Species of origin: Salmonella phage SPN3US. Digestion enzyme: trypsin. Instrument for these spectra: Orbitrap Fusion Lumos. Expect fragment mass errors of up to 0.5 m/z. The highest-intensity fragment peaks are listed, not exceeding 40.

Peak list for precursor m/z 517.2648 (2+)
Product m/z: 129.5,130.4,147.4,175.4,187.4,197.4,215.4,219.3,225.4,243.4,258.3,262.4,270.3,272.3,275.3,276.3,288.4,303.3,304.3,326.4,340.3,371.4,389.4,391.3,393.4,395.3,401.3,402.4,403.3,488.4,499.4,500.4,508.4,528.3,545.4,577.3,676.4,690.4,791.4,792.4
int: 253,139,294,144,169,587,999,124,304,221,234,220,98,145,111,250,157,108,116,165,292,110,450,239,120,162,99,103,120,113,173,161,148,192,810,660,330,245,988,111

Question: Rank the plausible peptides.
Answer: ELDMGVLEK (confidence 0.99)

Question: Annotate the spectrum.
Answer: 147.4 y1, 215.4 a2, 225.4 b2-H2O, 243.4 b2, 258.3 y2-H2O, 276.3 y2, 340.3 b3-H2O, 371.4 y3-H2O, 389.4 y3, 488.4 y4, 508.4 precursor-H2O^2+, 528.3 b5-H2O, 545.4 y5, 676.4 y6, 791.4 y7, 792.4 y7 M+1

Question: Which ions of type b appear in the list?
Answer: b2.

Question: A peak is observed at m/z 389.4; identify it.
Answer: m/z 389.4 corresponds to y3, i.e. the last 3 residues (LEK), charge 1+.

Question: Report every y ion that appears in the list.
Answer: y1, y2, y3, y4, y5, y6 and y7.

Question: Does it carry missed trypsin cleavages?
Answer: No.